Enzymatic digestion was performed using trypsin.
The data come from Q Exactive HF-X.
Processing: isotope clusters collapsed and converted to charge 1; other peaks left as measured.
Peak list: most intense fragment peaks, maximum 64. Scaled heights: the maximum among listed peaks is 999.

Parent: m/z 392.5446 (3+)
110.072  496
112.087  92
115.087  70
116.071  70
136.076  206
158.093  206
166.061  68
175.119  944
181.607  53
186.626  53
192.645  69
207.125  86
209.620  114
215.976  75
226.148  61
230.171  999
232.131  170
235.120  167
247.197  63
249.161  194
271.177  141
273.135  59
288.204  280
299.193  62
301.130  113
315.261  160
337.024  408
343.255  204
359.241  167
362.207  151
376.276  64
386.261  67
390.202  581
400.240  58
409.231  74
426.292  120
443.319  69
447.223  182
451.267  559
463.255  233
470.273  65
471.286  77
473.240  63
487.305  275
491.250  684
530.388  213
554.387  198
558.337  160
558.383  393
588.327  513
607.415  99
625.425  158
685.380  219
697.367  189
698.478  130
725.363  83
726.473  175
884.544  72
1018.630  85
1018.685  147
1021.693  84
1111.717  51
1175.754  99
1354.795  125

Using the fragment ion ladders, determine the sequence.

Precursor at m/z 392.5446 and 3+, hence neutral mass 1174.612 Da.

y ladder from the C-terminus, baseline water + proton = 19.018:
y1 175.119: +156.101 = R
y2 288.204: +113.085 = L/I
y3 451.267: +163.063 = Y
y4 588.327: +137.060 = H
y5 685.380: +97.053 = P
The gap from the last y ion to the whole peptide (MH+) is 490.24, which corresponds to a gap consistent with C(+57.02) + T, or M(+15.99) + N, after taking off the terminal +229.16

b ladder (N-terminus first), start = proton (1.007):
b1 390.202: +389.195 = C(+57.02) with the terminal +229.16
b2 491.250: +101.048 = T
b4 725.363: +234.113 = a gap consistent with A + Y, or F + S, or H + P
What remains between the final b ion and the whole peptide (MH+, less water)? 432.25 = a gap that this step does not resolve

Sequence matched: (+229.16)-C(+57.02)TPHYIR (theoretical mass 1174.612 Da). The ladders do not distinguish L from I.

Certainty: 99%
Peak assignments:
110.072  immonium H
112.087  immonium R-NH3
136.076  immonium Y
158.093  y1-NH3
175.119  y1
207.125  int. PH-CO
230.171  intact tag
235.120  int. PH
271.177  y2-NH3
273.135  int. HY-CO
288.204  y2
301.130  int. HY
362.207  a1
390.202  b1
451.267  y3
463.255  a2
473.240  b2-H2O
491.250  b2
588.327  y4
685.380  y5
697.367  a4
725.363  b4